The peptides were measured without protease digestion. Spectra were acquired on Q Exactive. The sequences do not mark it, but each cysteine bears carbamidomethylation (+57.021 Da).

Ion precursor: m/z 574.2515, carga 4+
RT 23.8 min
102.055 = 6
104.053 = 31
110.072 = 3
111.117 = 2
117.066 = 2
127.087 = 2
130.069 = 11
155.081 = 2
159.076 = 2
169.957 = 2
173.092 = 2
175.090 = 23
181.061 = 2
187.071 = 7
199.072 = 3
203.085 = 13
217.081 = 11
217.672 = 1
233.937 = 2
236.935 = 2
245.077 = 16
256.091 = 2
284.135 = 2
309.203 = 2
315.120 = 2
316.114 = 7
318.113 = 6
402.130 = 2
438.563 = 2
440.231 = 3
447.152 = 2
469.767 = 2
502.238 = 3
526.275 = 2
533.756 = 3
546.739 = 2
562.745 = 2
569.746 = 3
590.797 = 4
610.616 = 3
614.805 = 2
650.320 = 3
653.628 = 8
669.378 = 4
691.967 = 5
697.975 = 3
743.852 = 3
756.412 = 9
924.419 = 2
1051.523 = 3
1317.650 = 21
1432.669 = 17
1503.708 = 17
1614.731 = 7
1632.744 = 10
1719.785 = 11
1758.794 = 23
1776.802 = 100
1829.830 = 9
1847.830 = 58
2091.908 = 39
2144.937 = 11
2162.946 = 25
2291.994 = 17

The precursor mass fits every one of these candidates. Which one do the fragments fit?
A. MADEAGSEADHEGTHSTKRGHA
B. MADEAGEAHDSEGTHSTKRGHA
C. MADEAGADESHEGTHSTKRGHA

Choice A, MADEAGSEADHEGTHSTKRGHA. Matched b and y ions stand at 21 for A, 17 for B and 18 for C.

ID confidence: confident, 99%
Peak identities:
1776.802 → y17
1847.830 → y18
2091.908 → y20
104.053 → M immonium
2162.946 → y21
1758.794 → y17-H2O
175.090 → a2
1317.650 → y12
1503.708 → y14
1432.669 → y13
245.077 → int DE
203.085 → b2
217.081 → int SE
2144.937 → y21-H2O
1719.785 → y16
1632.744 → y15
756.412 → y7
1829.830 → y18-H2O
316.114 → int ADE
187.071 → int AD
1614.731 → y15-H2O
318.113 → b3
102.055 → E immonium
590.797 → y11++
669.378 → y6
743.852 → y14-NH3++
440.231 → y4
199.072 → int SE-H2O
1051.523 → y10
110.072 → H immonium
697.975 → y20+++
650.320 → y12-H2O++
569.746 → p-H2O++++
924.419 → y18++
284.135 → y3
526.275 → y10++
447.152 → b4
159.076 → int GT